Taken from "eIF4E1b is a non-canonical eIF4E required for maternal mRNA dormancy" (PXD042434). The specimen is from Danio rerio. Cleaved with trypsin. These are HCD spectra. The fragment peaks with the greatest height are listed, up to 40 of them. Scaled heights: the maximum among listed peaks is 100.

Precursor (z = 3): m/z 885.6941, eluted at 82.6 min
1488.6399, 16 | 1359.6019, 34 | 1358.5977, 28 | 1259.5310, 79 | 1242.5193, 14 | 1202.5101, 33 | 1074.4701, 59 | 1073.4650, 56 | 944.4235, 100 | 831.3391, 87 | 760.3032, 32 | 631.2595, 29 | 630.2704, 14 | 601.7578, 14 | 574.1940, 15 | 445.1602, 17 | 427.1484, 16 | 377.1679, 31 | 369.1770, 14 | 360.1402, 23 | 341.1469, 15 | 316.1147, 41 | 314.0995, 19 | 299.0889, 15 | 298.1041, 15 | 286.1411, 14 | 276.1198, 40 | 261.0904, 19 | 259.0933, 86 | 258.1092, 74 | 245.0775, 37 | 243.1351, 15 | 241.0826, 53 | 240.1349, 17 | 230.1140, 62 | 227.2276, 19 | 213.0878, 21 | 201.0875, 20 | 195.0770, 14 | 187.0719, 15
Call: KEEEDEALEEGVEAEDESMETQE, probable, 90%
Chemical formula: C105H163N25O53S
Calculated mass: 2654.0549 Da
Precursor error: +2.1 ppm
Matched intensity: 84%
Bonds covered: 10 of 22
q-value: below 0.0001
From protein: Interleukin enhancer-binding factor 2 homolog (ilf2, Q6NZ06)
Neutral mass: 2654.060 Da
Assignments: 187.07 is int(EG), 201.09 is int(EA), 230.11 is int(TQ), 240.13 is b2-H2O, 243.14 is int(LE), 245.08 is int(ED), 258.11 is y2-H2O, 259.09 is y2-NH3, 261.09 is int(ME), 276.12 is y2, 286.14 is int(EGV), 298.10 is int(DEA-H2O), 316.11 is int(DEA), 360.14 is y3-NH3, 369.18 is b3-H2O, 377.17 is y3, 445.16 is int(EDEA), 601.76 is b10^2, 630.27 is b11^2, 631.26 is b5, 760.30 is b6, 831.34 is b7, 944.42 is b8, 1073.47 is b9, 1074.47 is b9 M+1, 1202.51 is b10, 1259.53 is b11, 1358.60 is b12, 1359.60 is b12 M+1